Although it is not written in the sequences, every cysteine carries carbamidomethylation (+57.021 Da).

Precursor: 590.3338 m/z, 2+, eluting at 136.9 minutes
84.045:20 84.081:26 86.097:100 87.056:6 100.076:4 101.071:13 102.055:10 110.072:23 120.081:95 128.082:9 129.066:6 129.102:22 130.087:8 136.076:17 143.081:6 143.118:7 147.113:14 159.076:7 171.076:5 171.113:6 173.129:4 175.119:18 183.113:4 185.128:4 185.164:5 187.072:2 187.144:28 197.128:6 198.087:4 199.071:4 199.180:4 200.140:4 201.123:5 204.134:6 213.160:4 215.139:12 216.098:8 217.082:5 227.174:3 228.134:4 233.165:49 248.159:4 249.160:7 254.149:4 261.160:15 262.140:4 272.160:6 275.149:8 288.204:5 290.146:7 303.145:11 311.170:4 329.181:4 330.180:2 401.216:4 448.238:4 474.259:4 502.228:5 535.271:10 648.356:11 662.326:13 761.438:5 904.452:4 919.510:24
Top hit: FLSAIISSVDK
Assignment confidence: 0.99
Elemental formula: C54H90N12O17; Precursor mass error: -1.4 ppm; Bonds covered: 7 of 10; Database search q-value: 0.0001; From protein: IQ motif containing GTPase activating protein 1 (IQGAP1, H0ZJI3); Position in protein: 1143-1153; Taxon: Taeniopygia guttata
Peak labels:
84.045 20 none
84.081 26 immonium K-NH3
86.097 100 immonium L/I
87.056 6 none
100.076 4 none
101.071 13 none
102.055 10 none
110.072 23 none
120.081 95 immonium F
128.082 9 none
129.066 6 none
129.102 22 y1-H2O+
130.087 8 y1-NH3+
136.076 17 none
143.081 6 none
143.118 7 none
147.113 14 y1+
159.076 7 int(SA)
171.076 5 none
171.113 6 none
173.129 4 int(LS-CO)
175.119 18 none
183.113 4 int(LS-H2O)
185.128 4 int(AI)
185.164 5 none
187.072 2 none
187.144 28 none
197.128 6 none
198.087 4 none
199.071 4 none
199.180 4 int(II-CO)
200.140 4 none
201.123 5 int(LS)
204.134 6 none
213.160 4 none
215.139 12 none
216.098 8 none
217.082 5 none
227.174 3 int(II)
228.134 4 none
233.165 49 a2+
248.159 4 none
249.160 7 none
254.149 4 int(LSA-H2O)
261.160 15 b2+
262.140 4 y2+
272.160 6 int(LSA)
275.149 8 none
288.204 5 none
290.146 7 none
303.145 11 none
311.170 4 none
329.181 4 none
330.180 2 b3-H2O+
401.216 4 b4-H2O+
448.238 4 y4+
474.259 4 none
502.228 5 none
535.271 10 y5+
648.356 11 y6+
662.326 13 none
761.438 5 y7+
904.452 4 none
919.510 24 y9+

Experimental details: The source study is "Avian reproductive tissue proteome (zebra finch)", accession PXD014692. Species: Taeniopygia guttata. Experimental condition: run type: fraction series; extract: RIPA buffer protein extract, SDS-PAGE in-gel tryptic digest. Digestion protease: trypsin. Mass spectrometer: Q Exactive. Fragmentation method: HCD.